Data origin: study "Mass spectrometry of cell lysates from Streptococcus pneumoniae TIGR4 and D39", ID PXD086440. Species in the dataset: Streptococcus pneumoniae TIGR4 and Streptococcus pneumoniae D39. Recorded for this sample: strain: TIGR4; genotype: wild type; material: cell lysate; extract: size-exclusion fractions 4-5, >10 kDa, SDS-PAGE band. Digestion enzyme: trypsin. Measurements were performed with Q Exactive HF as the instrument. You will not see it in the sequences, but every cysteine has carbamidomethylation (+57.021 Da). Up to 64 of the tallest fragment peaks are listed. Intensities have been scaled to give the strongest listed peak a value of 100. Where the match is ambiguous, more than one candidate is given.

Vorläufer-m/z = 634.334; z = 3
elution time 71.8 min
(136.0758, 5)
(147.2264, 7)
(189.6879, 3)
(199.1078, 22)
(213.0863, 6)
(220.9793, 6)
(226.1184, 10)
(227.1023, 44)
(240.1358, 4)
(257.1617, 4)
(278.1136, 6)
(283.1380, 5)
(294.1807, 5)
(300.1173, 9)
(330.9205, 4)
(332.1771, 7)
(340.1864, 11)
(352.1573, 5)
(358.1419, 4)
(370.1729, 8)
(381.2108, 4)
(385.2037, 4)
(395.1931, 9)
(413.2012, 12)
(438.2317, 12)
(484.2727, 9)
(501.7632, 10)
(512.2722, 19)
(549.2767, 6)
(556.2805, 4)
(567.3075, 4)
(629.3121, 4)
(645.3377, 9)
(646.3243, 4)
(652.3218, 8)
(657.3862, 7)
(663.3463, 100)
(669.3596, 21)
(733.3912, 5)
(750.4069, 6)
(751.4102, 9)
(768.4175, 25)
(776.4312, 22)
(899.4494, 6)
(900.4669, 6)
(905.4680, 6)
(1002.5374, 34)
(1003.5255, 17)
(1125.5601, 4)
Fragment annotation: 294.1807 [y2 +FK]; 381.2108 [y3 +S]; 438.2317 [y4 +G]; 663.3463 [y6 +PQ]; 332.1771 [y6^2]; 776.4312 [y7 +I]; 905.4680 [y8 +E]; 1002.5374 [y9 +P]; 501.7632 [y9^2]; 257.1617 [b2 +KQ]; 556.2805 [b5 +PDS]; 669.3596 [b6 +L]; 768.4175 [b7 +V]; 899.4494 [b8 +M]; 1125.5601 [b10 +PE]; 549.2767 [y5-17]; 645.3377 [y6-18]; 646.3243 [y6-17]; 240.1358 [b2-17]; 226.1184 [b4-18^2]; 652.3218 [b6-17]; 750.4069 [b7-18]; 751.4102 [b7-17]; 199.1078 [internal PE-28]; 213.0863 [internal PD]; 227.1023 [internal PE]; 283.1380 [internal PQG]; 300.1173 [internal PDS]; 340.1864 [internal PEI]; 358.1419 [internal MPE]; 370.1729 [internal PQGS]; 413.2012 [internal PDSL]; 512.2722 [internal PDSLV]
Candidates, best first:
1) KQPDSLVMPEIPQGSFK 99%
Mods: none; Calculated mass: 1899.9764 Da; Source protein: Capsular polysaccharide biosynthesis protein Cps4K (cps4K, A0A0H2UNG2); Organism: Streptococcus pneumoniae; Observed mass: 1899.980 Da